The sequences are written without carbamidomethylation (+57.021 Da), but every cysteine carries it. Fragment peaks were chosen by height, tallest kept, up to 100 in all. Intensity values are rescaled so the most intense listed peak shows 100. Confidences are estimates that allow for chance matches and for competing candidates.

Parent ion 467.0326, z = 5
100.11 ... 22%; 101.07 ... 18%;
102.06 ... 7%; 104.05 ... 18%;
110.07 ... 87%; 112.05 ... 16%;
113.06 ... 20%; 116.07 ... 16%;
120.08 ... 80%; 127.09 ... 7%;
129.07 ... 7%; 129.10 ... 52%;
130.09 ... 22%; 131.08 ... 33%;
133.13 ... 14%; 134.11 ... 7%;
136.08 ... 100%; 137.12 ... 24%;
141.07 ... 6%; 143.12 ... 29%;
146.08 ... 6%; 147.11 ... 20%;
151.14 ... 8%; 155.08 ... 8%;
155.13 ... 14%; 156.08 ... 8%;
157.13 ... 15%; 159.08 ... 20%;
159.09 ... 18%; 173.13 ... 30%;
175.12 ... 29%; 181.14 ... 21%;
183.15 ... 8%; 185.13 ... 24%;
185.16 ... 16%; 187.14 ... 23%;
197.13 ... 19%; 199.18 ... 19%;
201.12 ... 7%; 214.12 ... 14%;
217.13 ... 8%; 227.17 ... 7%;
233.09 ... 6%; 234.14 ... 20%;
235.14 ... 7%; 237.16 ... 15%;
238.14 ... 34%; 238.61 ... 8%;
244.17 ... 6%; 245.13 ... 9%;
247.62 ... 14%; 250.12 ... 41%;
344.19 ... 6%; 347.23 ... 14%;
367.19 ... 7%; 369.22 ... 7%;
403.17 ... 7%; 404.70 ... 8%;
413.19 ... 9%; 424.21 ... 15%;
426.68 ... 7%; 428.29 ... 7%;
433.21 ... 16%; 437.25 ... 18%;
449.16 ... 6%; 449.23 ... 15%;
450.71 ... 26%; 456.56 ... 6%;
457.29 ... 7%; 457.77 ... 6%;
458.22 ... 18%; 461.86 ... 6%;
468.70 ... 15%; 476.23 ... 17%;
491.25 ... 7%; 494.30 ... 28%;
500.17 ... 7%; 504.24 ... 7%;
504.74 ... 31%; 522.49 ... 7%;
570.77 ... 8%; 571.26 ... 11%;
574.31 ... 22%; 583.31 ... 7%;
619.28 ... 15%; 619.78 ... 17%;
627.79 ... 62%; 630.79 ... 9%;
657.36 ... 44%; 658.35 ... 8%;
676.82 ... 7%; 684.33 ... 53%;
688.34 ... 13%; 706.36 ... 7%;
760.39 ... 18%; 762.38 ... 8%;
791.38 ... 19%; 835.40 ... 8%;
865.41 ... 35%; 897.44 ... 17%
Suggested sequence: PGHTTVSAGGVLNDQHWHYVR
Match probability: 99%
Could also be: nothing close
Modified residues: none; Formula: C103H151N33O30; Precursor error: -1.6 ppm; Share of listed intensity explained: 39%; Backbone bonds with an ion: 12 of 20; Species: Homo sapiens; Precursor neutral mass: 2330.127 Da
Peak assignments: 136.08: immonium Y | 110.07: immonium H | 627.79: y9^2 | 684.33: y10^2 | 865.41: b10 | 504.74: y7-NH3^2 | 175.12: y1 | 574.31: y4 | 760.39: y5 | 437.25: y3 | 159.09: immonium W | 101.07: immonium Q | 619.78: y9-NH3^2+i | 897.44: y6 | 476.23: b5-H2O | 433.21: b10^2 | 619.28: y9-NH3^2 | 424.21: b10-H2O^2 | 449.23: y6^2 | 247.62: b5^2 | 214.12: int(GGV) | 571.26: y8^2+i | 570.77: y8^2 | 238.61: b5-H2O^2 | 155.08: b2 | 404.70: b9^2 | 762.38: y12^2 | 367.19: b8-H2O^2 | 127.09: a2 | 456.56: y10^3

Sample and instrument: The sample was prepared from Homo sapiens. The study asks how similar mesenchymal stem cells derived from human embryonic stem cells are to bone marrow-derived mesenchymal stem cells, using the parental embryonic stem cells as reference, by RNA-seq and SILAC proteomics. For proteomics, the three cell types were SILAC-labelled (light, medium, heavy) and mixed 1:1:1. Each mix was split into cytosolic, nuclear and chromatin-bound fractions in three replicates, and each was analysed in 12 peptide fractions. Experimental condition: material: cultured cells; method: SILAC triplex (light, medium, heavy), Q Exactive HCD DDA; mixed cell types: embryonic stem cells, embryonic stem cell-derived MSC, bone marrow-derived MSC; extract: cytosolic protein fraction; fraction: 10. Cleavage enzyme: trypsin. Fragmentation: HCD.